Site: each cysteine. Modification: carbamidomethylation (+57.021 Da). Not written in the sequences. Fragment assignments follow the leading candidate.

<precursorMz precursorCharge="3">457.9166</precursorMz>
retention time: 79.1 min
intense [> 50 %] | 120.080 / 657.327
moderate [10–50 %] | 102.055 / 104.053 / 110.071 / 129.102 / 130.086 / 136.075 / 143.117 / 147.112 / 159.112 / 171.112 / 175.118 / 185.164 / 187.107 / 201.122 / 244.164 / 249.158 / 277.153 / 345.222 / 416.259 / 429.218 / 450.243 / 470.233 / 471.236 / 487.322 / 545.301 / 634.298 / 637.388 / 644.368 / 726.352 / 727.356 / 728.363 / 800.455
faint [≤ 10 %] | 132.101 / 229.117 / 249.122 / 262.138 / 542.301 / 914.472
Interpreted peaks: 175.118 = y1 +R | 345.222 = y3 +AV | 416.259 = y4 +A | 545.301 = y5 +E | 644.368 = y6 +V | 429.218 = b5 | 542.301 = b6 +L | 657.327 = b7 +D | 728.363 = b8 +A | 102.055 = Imm-E
Proposed sequence: RGGSALDAVEAAVR
Probability correct: 0.99
Theoretical neutral mass: 1370.7266 Da
Mass error: +1.0 ppm
Intensity explained: 31%
Backbone bonds with an ion: 8 of 13
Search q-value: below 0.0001
Protein match: Isoaspartyl peptidase/L-asparaginase (si:dkey-103j14.5, A0A671WST8)
Location: 58-71
Taxon: Sparus aurata
Precursor neutral mass: 1370.728 Da

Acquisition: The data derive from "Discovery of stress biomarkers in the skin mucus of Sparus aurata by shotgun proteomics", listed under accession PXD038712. Sample source (organism): Sparus aurata. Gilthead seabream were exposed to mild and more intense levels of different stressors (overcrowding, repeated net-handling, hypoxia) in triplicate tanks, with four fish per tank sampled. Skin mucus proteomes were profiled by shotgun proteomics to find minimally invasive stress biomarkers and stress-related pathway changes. Sample details: material: skin mucus; treatment: hypoxia. The sample was digested using trypsin. Instrument used: Q Exactive.